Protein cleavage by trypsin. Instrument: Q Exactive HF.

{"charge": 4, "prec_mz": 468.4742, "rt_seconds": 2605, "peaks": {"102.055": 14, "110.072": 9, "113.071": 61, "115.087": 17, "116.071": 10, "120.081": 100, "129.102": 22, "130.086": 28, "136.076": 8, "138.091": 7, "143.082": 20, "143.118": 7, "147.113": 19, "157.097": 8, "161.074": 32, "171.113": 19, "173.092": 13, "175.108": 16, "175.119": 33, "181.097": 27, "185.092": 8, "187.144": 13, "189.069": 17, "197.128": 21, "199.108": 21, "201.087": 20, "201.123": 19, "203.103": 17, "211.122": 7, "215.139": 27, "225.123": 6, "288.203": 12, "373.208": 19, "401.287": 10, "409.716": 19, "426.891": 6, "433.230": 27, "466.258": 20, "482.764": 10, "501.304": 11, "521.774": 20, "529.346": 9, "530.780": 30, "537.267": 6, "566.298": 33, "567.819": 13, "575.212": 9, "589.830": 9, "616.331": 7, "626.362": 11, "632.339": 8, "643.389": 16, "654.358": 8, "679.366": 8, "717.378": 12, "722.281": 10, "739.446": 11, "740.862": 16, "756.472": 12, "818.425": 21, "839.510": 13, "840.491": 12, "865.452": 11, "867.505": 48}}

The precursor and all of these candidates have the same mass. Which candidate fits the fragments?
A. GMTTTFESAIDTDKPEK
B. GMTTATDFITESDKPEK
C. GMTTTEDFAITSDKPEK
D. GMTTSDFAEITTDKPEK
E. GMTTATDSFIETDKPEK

GMTTSDFAEITTDKPEK (D).

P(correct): 99%
Peak assignments: 147.113 = y1, 373.208 = y3, 501.304 = y4, 616.331 = y5, 717.378 = y6, 818.425 = y7, 409.716 = y7^2+, 466.258 = y8^2+, 530.780 = y9^2+, 566.298 = y10^2+, 426.891 = y11^3+, 740.862 = y13^2+, 189.069 = b2, 129.102 = y1-H2O, 130.086 = y1-NH3, 521.774 = y9-H2O^2+, 575.212 = b6-H2O, 722.281 = b7-H2O, 161.074 = a2, 102.055 = immonium E, 120.081 = immonium F